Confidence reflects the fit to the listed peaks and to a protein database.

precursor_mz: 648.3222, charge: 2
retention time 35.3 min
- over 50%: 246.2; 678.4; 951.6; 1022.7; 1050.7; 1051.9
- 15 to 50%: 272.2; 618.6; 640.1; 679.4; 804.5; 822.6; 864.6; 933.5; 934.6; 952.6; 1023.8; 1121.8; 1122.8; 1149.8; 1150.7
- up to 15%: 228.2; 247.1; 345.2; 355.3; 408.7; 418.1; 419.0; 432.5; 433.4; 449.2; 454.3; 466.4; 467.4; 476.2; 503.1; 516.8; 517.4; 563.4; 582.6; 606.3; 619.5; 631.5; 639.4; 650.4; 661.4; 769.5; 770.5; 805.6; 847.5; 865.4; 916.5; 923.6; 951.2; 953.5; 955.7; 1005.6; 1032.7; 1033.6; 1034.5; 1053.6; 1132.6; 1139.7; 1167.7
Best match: RYENDWSVVK, probability 0.99
Chemical formula: C58H86N16O18 | Theoretical neutral mass: 1294.6306 Da | Precursor error: -0.6 ppm | Intensity explained: 66% | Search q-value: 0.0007 | Cleavage: one end was not made by the enzyme
Fragment ions:
246.2  y2
432.5  y4
618.6  y5
1139.7  y9
449.2  b3
563.4  b4
678.4  b5
864.6  b6
951.6  b7
1050.7  b8
1149.8  b9
228.2  y2-H2O
661.4  b5-NH3
933.5  b7-H2O
1032.7  b8-H2O
1033.6  b8-NH3
1132.6  b9-NH3
923.6  a7
1121.8  y9-H2O or a9
433.4  y4 isotope
619.5  y5 isotope
679.4  b5 isotope
865.4  b6 isotope
934.6  b7-H2O isotope
952.6  b7 isotope
1034.5  b8-NH3 isotope
1051.9  b8 isotope
1150.7  b9 isotope

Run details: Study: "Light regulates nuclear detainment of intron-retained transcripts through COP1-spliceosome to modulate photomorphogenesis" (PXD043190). Organism of origin: Arabidopsis thaliana. Sample conditions: genotype: DCS4 overexpression (Flag tag); treatment: immunoprecipitation bait DCS4 (Flag tag). Digestion protease: trypsin. Precursors were fragmented using HCD; instrument: Orbitrap Fusion. Fragment m/z values are accurate only to about 0.5.